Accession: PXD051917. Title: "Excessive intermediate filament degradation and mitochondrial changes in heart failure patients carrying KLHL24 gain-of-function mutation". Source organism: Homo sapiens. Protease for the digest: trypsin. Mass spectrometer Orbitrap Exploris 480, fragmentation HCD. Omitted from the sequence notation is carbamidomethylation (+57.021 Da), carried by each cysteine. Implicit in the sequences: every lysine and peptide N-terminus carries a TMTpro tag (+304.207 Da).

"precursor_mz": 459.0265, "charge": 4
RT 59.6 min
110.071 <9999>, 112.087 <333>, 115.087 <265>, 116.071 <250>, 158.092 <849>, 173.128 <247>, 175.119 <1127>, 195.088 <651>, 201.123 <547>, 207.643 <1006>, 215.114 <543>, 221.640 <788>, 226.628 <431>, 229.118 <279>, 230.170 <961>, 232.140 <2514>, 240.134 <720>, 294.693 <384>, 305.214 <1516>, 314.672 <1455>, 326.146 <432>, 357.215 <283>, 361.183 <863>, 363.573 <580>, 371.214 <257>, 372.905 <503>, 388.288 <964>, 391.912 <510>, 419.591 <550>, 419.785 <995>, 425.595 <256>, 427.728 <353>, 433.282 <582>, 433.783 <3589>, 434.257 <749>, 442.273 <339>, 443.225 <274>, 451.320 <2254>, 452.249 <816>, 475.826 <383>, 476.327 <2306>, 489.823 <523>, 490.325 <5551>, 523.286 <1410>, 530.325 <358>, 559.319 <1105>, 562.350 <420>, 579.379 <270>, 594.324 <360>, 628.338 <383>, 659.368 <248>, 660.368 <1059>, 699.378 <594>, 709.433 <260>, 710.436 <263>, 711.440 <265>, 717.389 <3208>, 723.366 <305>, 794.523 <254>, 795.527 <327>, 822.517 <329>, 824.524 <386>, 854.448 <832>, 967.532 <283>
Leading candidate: EKLHGTVVEGR
Posterior probability: 99%
Chemical formula: C68[13C]14H139N19[15N]4O23; Calculated monoisotopic mass: 1832.0765 Da; Precursor mass error: +0.2 ppm; Matched intensity: 63%; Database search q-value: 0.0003; Neutral mass: 1832.077 Da
Annotation:
110.071 → imm. H
112.087 → imm. R-NH3
158.092 → y1-NH3
173.128 → TV-CO internal
175.119 → y1
195.088 → HG internal
201.123 → TV internal
215.114 → y2-NH3
229.118 → VE internal
232.140 → y2
305.214 → tag ion
357.215 → GTVV internal
361.183 → y3
372.905 → b4+++
391.912 → b5+++
425.595 → b6+++
427.728 → y8++
433.783 → b2++
434.257 → b1
443.225 → y4-NH3
490.325 → b3++
559.319 → y5
660.368 → y6
699.378 → y7-H2O
717.389 → y7
854.448 → y8
967.532 → y9